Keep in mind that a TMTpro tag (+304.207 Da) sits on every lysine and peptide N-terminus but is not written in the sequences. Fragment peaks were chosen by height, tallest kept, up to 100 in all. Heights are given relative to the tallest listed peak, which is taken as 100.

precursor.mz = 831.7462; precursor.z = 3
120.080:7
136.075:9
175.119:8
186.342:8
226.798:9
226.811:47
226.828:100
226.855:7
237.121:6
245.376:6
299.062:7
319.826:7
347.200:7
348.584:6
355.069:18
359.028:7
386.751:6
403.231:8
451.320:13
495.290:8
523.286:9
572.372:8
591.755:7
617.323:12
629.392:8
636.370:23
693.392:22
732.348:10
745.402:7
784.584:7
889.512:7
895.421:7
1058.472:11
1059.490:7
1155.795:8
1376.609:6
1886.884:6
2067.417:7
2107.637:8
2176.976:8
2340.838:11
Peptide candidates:
1) M[+15.9949]AIGPVIDNGFYYDVDLDR	secure, 99%
Chemical formula: C106[13C]7H170N24[15N]2O35S
Calculated mass: 2492.2218 Da
Error: -2.0 ppm
Explained intensity: 33%
Bonds covered: 11 of 18
Peaks accounted for:
- 120.080: imm F
- 136.075: imm Y
- 175.119: y1
- 403.231: y3
- 495.290: a2
- 523.286: b2
- 572.372: b3-CH4SO
- 617.323: y5
- 629.392: b4-CH4SO
- 636.370: b3
- 693.392: b4
- 732.348: y6
- 889.512: b6
- 895.421: y7
- 1058.472: y8
- 1376.609: y11

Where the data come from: Digestion was done with trypsin. Spectra from Orbitrap Fusion Lumos.